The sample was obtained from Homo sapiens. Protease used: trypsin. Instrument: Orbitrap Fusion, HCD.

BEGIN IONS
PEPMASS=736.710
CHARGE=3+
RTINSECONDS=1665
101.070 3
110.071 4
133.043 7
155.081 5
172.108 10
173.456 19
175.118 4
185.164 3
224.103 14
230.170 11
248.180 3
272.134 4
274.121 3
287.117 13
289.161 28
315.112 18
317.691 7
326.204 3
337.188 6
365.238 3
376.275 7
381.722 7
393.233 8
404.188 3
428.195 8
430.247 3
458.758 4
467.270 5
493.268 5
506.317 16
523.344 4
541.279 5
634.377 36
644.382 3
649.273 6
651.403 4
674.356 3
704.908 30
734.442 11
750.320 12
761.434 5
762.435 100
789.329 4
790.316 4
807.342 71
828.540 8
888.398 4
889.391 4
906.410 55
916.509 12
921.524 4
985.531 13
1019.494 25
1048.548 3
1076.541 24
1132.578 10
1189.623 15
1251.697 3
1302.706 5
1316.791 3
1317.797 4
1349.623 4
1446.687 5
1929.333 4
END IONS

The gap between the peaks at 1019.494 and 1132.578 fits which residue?
Measured gap 113.084 versus residue mass 113.084: a match to leucine or isoleucine (L/I).

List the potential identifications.
[+229.1629]-YLQQPGC[+57.0215]LLVGTNMDNR
Chance of being right: 99%
Close rivals: nothing close

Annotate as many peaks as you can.
mz,ion
175.118,y1
289.161,y2
404.188,y3
649.273,y5
750.320,y6
807.342,y7
906.410,y8
1019.494,y9
1132.578,y10
1349.623,y12
1446.687,y13
393.233,b1
506.317,b2
634.377,b3
762.435,b4
916.509,b6
1076.541,b7
1189.623,b8
1302.706,b9
272.134,y2-NH3
789.329,y7-H2O
790.316,y7-NH3
888.398,y8-H2O
889.391,y8-NH3
365.238,a1
734.442,a4
1048.548,a7
155.081,int. PG
274.121,int. C[+57.0215]L
315.112,int. PGC[+57.0215]
428.195,int. PGC[+57.0215]L
541.279,int. PGC[+57.0215]LL
101.070,Imm-Q
133.043,Imm-C(cam)
230.170,whole tag

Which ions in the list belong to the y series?
y1, y2, y3, y5, y6, y7, y8, y9, y10, y12 and y13.

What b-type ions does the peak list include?
b1, b2, b3, b4, b6, b7, b8 and b9.

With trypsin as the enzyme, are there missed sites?
Zero.

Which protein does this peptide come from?
Glycerol-3-phosphate phosphatase (PGP, A6NDG6), residues 187 to 203.